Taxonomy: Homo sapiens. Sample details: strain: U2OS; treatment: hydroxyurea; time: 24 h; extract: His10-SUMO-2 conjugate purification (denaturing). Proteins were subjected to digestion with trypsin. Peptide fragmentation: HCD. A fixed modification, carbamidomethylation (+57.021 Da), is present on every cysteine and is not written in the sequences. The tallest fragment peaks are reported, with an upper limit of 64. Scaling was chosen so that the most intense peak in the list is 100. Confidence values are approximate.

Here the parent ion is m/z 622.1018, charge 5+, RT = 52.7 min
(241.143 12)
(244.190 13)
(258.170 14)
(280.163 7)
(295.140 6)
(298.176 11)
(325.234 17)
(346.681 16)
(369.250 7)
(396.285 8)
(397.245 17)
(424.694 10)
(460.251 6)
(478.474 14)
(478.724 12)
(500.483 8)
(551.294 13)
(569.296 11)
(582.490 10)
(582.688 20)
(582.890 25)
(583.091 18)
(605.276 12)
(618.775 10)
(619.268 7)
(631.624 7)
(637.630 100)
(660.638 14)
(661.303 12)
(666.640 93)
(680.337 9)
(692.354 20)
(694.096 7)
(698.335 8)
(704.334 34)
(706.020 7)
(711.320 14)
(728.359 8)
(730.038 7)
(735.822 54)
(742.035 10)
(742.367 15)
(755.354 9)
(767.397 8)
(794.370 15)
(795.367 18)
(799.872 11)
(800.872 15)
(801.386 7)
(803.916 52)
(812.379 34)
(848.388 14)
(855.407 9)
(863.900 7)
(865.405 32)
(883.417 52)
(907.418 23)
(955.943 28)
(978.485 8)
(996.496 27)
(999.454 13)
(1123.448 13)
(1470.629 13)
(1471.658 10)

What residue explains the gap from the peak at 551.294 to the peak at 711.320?
The peaks are 160.026 apart, matching cysteine (C) with carbamidomethylation with residue mass 160.031.

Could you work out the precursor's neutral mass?
By the relation M = (m/z − 1.00728) × 5, M is 3105.473 Da.

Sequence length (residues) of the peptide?
It has 29 residues.

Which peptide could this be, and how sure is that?
PSLVGDGEGAILSPSQKPHICDHCSAAFR [very high, 99%]

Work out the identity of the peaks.
y16+++ at 637.630, y17+++ at 666.640, y12++ at 735.822, b10 at 883.417, b9 at 812.379, y18+++ at 704.334, b10-H2O at 865.405, y16++ at 955.943, b11 at 996.496, y15++ at 907.418, b4 at 397.245, y19+++ isotope at 742.367, b9-H2O at 794.370, y7 at 848.388, y6 at 711.320, y9 at 1123.448, y5 at 551.294, y12 at 1470.629, y17++ at 999.454, y15+++ at 605.276, b3 at 298.176, b6 at 569.296, y13++ at 799.872, y7++ at 424.694, y19+++ at 742.035, y10++ at 618.775, b8 at 755.354, b11-H2O at 978.485, b3-H2O at 280.163, y14++ at 863.900, a4 at 369.250